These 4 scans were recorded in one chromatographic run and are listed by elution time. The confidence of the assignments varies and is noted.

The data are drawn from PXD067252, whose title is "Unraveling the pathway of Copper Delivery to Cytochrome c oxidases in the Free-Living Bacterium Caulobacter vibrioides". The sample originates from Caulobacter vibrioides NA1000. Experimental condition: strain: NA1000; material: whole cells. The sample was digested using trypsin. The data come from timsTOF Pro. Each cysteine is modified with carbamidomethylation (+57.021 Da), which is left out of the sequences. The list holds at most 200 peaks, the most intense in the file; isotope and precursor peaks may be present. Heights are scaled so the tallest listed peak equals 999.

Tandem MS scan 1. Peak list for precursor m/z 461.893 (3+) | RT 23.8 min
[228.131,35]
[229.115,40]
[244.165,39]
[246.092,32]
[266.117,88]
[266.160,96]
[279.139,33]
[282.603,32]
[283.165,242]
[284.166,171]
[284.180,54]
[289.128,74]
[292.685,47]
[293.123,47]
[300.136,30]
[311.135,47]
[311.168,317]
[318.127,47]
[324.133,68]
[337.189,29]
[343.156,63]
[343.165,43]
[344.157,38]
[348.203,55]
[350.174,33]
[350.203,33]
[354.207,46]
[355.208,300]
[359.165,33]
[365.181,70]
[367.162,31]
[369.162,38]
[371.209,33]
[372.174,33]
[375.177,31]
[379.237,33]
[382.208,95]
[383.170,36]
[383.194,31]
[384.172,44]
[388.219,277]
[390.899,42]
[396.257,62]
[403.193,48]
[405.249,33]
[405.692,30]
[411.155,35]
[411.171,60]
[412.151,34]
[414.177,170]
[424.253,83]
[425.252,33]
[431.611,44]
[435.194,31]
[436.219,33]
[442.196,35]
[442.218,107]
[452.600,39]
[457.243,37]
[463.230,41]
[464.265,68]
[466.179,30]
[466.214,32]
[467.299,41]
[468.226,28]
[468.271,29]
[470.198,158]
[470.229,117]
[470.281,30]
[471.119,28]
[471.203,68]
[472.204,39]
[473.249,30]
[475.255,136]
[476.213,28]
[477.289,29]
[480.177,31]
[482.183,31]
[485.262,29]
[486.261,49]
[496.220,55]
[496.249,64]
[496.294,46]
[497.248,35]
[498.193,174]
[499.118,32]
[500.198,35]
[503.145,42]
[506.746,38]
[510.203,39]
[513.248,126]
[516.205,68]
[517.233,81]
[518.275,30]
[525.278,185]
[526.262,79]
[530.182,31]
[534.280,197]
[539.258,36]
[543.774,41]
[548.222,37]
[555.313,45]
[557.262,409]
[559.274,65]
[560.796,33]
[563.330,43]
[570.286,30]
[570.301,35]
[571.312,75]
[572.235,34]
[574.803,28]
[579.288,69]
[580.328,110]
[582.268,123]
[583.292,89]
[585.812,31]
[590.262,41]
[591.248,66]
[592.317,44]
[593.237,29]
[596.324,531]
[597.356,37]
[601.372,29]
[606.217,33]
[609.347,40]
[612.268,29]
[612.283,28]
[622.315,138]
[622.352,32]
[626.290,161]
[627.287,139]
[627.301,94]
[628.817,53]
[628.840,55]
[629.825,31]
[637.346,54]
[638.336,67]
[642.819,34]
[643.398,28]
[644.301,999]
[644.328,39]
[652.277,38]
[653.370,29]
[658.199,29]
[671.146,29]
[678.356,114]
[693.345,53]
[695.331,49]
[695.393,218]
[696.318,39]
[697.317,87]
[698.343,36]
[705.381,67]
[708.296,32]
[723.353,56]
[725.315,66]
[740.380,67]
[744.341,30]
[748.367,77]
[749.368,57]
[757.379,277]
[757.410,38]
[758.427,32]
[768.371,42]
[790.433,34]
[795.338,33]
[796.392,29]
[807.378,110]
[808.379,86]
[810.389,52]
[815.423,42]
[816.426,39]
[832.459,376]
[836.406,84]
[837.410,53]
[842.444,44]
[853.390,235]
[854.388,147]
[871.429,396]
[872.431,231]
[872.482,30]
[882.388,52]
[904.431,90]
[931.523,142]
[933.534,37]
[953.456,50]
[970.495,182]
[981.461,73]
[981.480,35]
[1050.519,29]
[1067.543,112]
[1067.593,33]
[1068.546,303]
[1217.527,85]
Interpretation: MNAPVNLSSDAHK (0.99)
Matched intensity: 33%; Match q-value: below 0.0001; Protein: Probable coniferyl aldehyde dehydrogenase (calB, Q9A777); Protein positions: 1-13
Marked peaks:
246.092  b2
266.160  y2-H2O
279.139  y5^2
289.128  a3
311.168  int(PVN)
355.208  y3
382.208  int(NAPV)
414.177  b4
424.253  int(PVNL)
436.219  y8^2
470.229  y4
496.220  b5-NH3
513.248  b5
525.278  y10-H2O^2
534.280  y10^2
539.258  y5-H2O
557.262  y5
560.796  y11-H2O^2
626.290  y6-H2O
627.301  b6
644.301  y6
723.353  b7-NH3
740.380  b7
757.379  y7
810.389  b8-NH3
871.429  y8
872.431  y8 M+1
953.456  y9-NH3
970.495  y9
1050.519  y10-NH3
1067.543  y10

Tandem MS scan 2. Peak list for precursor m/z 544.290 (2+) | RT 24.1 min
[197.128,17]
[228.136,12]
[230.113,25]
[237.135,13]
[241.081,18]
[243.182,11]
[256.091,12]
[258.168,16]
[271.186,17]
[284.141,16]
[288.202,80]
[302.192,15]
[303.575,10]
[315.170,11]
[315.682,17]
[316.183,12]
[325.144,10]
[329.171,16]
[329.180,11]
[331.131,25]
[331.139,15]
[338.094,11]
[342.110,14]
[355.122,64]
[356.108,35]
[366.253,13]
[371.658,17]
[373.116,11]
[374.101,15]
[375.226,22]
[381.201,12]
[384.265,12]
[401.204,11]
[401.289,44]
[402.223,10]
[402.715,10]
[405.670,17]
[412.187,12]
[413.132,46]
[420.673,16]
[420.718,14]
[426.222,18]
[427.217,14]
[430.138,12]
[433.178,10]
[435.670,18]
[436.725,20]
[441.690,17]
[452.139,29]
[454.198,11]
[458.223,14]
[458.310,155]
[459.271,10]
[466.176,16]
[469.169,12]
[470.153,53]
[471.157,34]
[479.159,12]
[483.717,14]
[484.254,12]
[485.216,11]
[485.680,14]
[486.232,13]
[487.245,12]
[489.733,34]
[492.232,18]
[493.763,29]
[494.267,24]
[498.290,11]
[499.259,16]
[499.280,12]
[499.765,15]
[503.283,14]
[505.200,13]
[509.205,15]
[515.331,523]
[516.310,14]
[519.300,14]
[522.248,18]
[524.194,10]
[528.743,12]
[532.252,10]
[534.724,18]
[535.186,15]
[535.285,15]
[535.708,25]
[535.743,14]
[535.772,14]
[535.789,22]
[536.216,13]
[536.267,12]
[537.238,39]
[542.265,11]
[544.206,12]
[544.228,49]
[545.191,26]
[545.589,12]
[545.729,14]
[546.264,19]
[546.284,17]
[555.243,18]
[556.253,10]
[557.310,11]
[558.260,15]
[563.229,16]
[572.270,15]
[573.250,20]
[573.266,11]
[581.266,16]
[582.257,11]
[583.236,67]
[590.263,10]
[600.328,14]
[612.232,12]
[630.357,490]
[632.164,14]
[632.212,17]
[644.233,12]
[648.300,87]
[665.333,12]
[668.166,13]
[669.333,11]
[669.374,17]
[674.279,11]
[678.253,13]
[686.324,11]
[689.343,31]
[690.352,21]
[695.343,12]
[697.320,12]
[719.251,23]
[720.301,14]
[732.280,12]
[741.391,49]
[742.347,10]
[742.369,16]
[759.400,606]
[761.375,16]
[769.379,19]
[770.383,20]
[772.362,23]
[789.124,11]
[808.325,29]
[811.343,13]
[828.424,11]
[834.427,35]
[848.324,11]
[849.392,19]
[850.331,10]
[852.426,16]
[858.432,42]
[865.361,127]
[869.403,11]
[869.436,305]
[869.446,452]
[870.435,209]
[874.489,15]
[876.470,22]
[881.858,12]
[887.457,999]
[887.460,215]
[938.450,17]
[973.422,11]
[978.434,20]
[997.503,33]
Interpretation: TVQEDGGLIR (0.99)
Matched intensity: 52%; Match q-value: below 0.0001; Protein: DNA gyrase subunit A (gyrA, A0A0H3C8L4); Protein positions: 440-449
Marked peaks:
228.136  int(VQ)
258.168  y5^2
288.202  y2
315.682  y6^2
316.183  y6^2 M+1
329.180  b3
384.265  y3-NH3
401.289  y3
458.223  b4
458.310  y4
493.763  y9^2
494.267  y9^2 M+1
515.331  y5
535.285  precursor-H2O^2
535.772  precursor-NH3^2
555.243  b5-H2O
573.250  b5
630.357  y6
741.391  y7-H2O
742.369  y7-NH3
759.400  y7
869.446  y8-H2O
887.457  y8

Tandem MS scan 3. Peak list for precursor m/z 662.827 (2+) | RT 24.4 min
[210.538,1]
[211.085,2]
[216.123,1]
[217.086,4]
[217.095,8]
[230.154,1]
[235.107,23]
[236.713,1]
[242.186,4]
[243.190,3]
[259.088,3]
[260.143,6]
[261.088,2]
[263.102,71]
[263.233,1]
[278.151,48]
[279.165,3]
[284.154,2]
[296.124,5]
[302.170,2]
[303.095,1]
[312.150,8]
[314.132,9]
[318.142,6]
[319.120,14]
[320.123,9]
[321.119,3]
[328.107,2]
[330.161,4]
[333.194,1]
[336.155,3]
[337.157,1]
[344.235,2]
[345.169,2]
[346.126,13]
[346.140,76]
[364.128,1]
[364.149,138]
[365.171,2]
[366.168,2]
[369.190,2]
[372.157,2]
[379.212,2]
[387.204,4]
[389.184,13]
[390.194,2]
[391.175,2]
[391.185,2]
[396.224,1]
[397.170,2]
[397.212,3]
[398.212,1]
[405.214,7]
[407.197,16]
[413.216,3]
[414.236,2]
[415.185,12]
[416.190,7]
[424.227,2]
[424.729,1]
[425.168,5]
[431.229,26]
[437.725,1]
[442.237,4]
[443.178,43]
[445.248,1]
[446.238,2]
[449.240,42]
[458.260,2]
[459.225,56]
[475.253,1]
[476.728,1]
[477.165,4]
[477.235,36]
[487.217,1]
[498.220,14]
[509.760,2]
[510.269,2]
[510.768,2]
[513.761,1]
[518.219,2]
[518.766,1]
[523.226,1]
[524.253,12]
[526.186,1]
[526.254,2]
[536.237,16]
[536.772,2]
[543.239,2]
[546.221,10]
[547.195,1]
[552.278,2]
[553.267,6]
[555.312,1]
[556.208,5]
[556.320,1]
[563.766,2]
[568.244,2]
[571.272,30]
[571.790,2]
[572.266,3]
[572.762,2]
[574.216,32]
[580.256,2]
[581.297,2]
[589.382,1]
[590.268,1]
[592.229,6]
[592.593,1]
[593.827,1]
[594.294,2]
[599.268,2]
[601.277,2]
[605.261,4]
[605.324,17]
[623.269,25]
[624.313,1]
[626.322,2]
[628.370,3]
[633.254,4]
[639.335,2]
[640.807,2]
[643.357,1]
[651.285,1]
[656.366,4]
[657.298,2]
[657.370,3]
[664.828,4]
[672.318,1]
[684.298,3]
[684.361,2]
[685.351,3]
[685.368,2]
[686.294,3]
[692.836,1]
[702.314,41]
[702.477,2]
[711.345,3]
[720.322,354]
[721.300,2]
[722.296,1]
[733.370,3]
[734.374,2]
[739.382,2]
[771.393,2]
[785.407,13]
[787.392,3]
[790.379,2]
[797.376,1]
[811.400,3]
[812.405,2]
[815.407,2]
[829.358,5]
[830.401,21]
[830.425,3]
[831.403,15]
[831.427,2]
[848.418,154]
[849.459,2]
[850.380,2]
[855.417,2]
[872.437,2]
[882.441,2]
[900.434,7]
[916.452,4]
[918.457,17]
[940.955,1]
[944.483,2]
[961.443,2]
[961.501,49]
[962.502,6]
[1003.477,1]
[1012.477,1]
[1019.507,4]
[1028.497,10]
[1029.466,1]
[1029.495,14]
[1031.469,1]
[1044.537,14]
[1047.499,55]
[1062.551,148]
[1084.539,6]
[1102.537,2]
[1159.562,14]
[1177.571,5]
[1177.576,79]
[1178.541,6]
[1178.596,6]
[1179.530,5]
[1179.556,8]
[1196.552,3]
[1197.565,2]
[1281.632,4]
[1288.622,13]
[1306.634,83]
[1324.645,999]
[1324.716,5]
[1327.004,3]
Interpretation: FDTIKPSEEMK (0.99)
Matched intensity: 82%; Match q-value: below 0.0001; Protein: TonB-dependent receptor (CCNA_02048, A0A0H3C9P0); Protein positions: 165-175
Marked peaks:
235.107  a2
242.186  int(IK)
260.143  y2-H2O
261.088  int(EM)
263.102  b2
278.151  y2
296.124  int(PSE-H2O)
314.132  int(PSE)
336.155  a3
337.157  a3 M+1
346.126  int(SEE)
346.140  b3-H2O
364.149  b3
389.184  y3-H2O
407.197  y3
443.178  int(PSEE)
449.240  a4
458.260  int(DTIK)
459.225  b4-H2O
477.165  int(SEEM)
477.235  b4
524.253  b9^2
536.237  y4
574.216  int(PSEEM)
605.261  y5-H2O
605.324  b5
623.269  y5
685.351  b6-NH3
702.314  y6-H2O
720.322  y6
830.401  y7-H2O
831.403  y7-H2O M+1
848.418  y7
918.457  b8
944.483  y8-NH3
961.501  y8
962.502  y8 M+1
1019.507  a9
1029.495  b9-H2O
1044.537  y9-H2O
1047.499  b9
1062.551  y9
1159.562  y10-H2O
1177.576  y10
1178.541  b10
1324.645  precursor

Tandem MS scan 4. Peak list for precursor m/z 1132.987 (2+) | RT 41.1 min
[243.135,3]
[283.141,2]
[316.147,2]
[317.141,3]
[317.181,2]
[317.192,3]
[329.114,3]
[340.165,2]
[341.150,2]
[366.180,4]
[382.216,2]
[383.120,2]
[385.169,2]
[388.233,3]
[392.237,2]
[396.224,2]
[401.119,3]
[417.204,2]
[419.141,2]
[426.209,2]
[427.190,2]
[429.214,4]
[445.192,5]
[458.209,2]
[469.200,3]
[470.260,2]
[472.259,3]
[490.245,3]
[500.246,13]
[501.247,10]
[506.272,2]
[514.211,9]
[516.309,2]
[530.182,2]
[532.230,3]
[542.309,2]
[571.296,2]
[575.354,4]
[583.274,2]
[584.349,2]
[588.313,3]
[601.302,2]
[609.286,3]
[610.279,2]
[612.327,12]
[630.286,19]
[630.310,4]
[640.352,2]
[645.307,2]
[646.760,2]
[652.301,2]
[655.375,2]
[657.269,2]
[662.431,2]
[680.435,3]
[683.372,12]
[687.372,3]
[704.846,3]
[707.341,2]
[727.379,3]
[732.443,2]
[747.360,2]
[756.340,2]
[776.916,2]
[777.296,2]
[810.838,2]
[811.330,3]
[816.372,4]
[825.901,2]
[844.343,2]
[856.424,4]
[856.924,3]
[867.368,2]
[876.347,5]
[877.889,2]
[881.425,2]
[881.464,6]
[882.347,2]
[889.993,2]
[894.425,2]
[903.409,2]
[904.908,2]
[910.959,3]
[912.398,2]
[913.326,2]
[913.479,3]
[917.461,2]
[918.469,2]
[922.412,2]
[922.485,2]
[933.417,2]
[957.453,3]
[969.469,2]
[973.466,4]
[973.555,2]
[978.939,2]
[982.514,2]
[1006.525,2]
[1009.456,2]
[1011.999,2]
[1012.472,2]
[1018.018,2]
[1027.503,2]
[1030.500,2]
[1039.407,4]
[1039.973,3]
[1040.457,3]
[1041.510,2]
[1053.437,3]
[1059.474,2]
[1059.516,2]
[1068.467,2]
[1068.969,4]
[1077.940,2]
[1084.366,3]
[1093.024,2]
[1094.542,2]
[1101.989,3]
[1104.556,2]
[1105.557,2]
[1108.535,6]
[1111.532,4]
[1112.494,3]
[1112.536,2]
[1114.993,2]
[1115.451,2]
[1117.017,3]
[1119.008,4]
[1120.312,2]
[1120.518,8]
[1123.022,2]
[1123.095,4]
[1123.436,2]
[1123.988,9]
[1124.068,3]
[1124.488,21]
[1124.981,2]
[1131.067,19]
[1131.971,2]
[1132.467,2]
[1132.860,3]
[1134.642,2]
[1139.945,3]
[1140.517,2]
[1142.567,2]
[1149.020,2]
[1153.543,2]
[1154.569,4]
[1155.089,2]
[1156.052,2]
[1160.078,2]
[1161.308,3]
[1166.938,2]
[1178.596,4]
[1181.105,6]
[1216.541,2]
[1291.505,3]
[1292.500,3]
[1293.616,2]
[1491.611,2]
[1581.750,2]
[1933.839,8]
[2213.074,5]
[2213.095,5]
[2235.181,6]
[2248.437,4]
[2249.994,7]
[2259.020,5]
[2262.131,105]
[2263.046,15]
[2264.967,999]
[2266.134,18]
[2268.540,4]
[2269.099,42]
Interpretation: ESDLSLESIHDYMDEYYR (0.60)
Marked peaks:
427.190  b4-H2O
445.192  b4
514.211  b5-H2O
532.230  b5
630.286  y4
645.307  b6
756.340  b7-H2O
810.838  y12^2
867.368  y13^2
876.347  y6
1039.407  y7
1059.474  y17-H2O^2
1068.467  y17^2
1068.969  y17^2 M+1
1111.532  b10
1112.536  b10 M+1
1123.988  precursor-H2O^2
1124.488  precursor-NH3^2
1124.981  precursor-NH3^2 M+1
1291.505  y9
1292.500  y9 M+1
1491.611  y11
1933.839  y15
2264.967  precursor